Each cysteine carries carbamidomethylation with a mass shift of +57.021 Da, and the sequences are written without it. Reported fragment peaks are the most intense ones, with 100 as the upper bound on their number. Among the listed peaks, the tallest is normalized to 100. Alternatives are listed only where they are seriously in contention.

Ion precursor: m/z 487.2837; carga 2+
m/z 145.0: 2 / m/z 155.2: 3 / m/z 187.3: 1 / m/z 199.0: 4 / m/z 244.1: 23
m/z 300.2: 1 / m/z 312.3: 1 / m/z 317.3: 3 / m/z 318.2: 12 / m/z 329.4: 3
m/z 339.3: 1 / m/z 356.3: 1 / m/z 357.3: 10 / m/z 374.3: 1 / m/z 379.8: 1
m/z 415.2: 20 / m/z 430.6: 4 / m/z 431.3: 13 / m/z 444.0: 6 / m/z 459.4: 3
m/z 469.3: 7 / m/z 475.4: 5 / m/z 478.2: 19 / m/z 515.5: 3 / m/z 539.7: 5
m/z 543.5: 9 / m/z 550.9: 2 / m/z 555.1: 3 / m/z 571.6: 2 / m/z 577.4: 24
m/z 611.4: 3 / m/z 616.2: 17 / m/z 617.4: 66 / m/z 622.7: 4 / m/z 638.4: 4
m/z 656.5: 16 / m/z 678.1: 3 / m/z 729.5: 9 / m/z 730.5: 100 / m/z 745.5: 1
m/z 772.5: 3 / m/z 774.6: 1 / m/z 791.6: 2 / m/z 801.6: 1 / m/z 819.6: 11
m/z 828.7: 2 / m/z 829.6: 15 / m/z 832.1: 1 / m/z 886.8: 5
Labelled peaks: 155.2 (y1), 318.2 (y2), 431.3 (y3), 617.4 (y4), 730.5 (y5), 829.6 (y6), 415.2 (y6^2+), 886.8 (y7), 444.0 (y7^2+), 244.1 (b3), 357.3 (b4), 543.5 (b5), 656.5 (b6), 819.6 (b7), 339.3 (b4-H2O), 638.4 (b6-H2O), 329.4 (a4), 791.6 (a7), 478.2 (p-H2O^2+)
Match: SGVLWLYK(+8.01), probability 0.99
Mods: a heavy SILAC label on K8
Calculated monoisotopic mass: 972.5524 Da
Precursor error: +0.5 ppm
Intensity explained: 73%
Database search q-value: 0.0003
Measured neutral mass: 972.553 Da
Stretches of unproven order: none

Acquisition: Species: Staphylococcus aureus subsp. aureus str. Newman. The sample: strain: Newman; material: cells; medium: chemically defined medium without methionine; treatment: methionine addition after methionine deprivation; dose: 10 mM methionine. Enzyme: trypsin. Fragments were measured at unit resolution, so match them within 0.5 m/z.